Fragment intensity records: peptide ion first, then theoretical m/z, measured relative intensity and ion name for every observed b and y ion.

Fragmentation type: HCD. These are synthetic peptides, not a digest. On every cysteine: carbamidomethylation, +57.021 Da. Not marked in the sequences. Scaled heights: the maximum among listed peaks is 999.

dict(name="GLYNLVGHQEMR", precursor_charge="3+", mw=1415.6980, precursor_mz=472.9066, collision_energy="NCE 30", mass_to_charge=[171.113, 175.119, 306.159, 334.176, 350.663, 379.174, 428.708, 435.202, 448.219, 485.250, 542.272, 563.261, 623.803, 700.320, 757.341, 856.409, 969.493, 1083.536], ab=[205, 130, 249, 38, 216, 344, 403, 94, 13, 322, 340, 268, 460, 158, 999, 514, 149, 32], label=["b2", "y1", "y2", "b3", "y5(2+)", "y6(2+)", "y7(2+)", "y3", "b4", "y8(2+)", "y9(2+)", "y4", "y10(2+)", "y5", "y6", "y7", "y8", "y9"])

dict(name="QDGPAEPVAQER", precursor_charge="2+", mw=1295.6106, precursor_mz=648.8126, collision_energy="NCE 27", mass_to_charge=[244.093, 301.114, 469.204, 498.759, 503.257, 527.270, 598.247, 699.378, 828.421, 899.458, 996.511, 1053.532], ab=[168, 140, 50, 718, 93, 174, 51, 999, 287, 120, 530, 496], label=["b2", "b3", "b5", "y9(2+)", "y4", "y10(2+)", "b6", "y6", "y7", "y8", "y9", "y10"])

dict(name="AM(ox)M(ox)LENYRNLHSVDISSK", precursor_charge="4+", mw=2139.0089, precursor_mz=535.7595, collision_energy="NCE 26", mass_to_charge=[147.113, 219.080, 234.145, 321.177, 329.182, 366.115, 368.198, 434.261, 436.727, 469.217, 498.227, 511.599, 531.250, 549.288, 554.613, 569.592, 578.250, 592.308, 608.242, 634.792, 641.319, 648.356, 690.331, 703.321, 735.388, 746.837, 766.894, 831.416, 853.885, 872.447, 887.958, 910.427], ab=[75, 127, 26, 25, 11, 48, 22, 84, 38, 77, 61, 46, 438, 131, 150, 75, 22, 258, 11, 30, 999, 77, 183, 11, 170, 28, 40, 25, 17, 18, 14, 10], label=["y1", "b2", "y2", "y3", "y9(3+)", "b3", "y7(2+)", "y4", "y8(2+)", "b11(3+)", "b12(3+)", "y13(3+)", "b13(3+)", "y5", "y14(3+)", "b14(3+)", "b9(2+)", "y15(3+)", "b5", "b10(2+)", "y16(3+)", "y6", "y17(3+)", "b11(2+)", "y7", "b12(2+)", "y13(2+)", "y14(2+)", "b14(2+)", "y8", "y15(2+)", "b15(2+)"])

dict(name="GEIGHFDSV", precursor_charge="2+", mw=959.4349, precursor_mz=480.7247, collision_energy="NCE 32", mass_to_charge=[118.086, 187.071, 205.118, 300.155, 320.145, 357.177, 387.693, 467.214, 494.236, 604.273, 641.304, 661.294, 756.331, 774.378, 843.363], ab=[827, 999, 644, 32, 36, 15, 71, 70, 307, 310, 176, 594, 602, 582, 374], label=["y1", "b2", "y2", "b3", "y3", "b4", "y7(2+)", "y4", "b5", "y5", "b6", "y6", "b7", "y7", "b8"])

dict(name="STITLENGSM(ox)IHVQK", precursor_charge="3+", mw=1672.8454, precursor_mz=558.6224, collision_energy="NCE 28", mass_to_charge=[147.113, 189.087, 275.171, 302.171, 374.240, 386.213, 403.219, 429.729, 458.239, 511.299, 515.261, 579.782, 624.383, 636.324, 686.848, 743.390, 771.418, 858.450, 915.472, 1029.515, 1158.557], ab=[383, 563, 223, 61, 204, 46, 152, 67, 132, 311, 329, 477, 92, 742, 999, 477, 73, 90, 214, 271, 209], label=["y1", "b2", "y2", "b3", "y3", "y6(2+)", "b4", "y7(2+)", "y8(2+)", "y4", "y9(2+)", "y10(2+)", "y5", "y11(2+)", "y12(2+)", "y13(2+)", "y6", "y7", "y8", "y9", "y10"])